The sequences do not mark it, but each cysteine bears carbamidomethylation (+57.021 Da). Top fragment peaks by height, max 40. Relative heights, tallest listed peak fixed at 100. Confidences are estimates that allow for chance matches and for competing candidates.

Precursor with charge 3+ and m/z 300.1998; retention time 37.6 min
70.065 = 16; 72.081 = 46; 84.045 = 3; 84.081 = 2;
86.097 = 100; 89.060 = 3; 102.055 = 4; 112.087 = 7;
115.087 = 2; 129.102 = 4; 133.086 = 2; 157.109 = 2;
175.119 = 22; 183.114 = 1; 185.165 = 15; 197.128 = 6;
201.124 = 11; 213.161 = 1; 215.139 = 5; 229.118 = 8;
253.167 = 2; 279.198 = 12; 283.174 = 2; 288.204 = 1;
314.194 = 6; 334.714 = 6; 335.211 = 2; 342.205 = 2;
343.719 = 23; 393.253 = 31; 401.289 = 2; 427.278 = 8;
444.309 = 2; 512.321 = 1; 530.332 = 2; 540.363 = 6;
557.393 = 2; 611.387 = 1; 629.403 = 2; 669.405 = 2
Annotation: 175.119 y1 +R, 444.309 y3 +LR, 557.393 y4 +L, 279.198 y4^2, 343.719 y5^2 +E, 393.253 y6^2 +V, 213.161 b2 +LV, 342.205 b3 +E, 157.109 y1-18, 314.194 y2-17, 427.278 y3-17, 540.363 y4-17, 669.405 y5-17, 334.714 y5-18^2, 335.211 y5-17^2, 185.165 a2, 201.124 int. VE-28, 229.118 int. VE, 512.321 int. ELLR, 72.081 V immonium, 84.045 E-18 immonium, 86.097 L/I immonium, 102.055 E immonium, 112.087 R-17 immonium
Best match: LVELLRR
Confidence in the match: very high
Modifications: none; Elemental formula: C40H75N13O10; Monoisotopic mass: 897.5760 Da; Mass error: +1.8 ppm; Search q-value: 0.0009; Order not shown by the fragments: L5-R6

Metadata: Protease: trypsin. Instrument for these spectra: Q Exactive.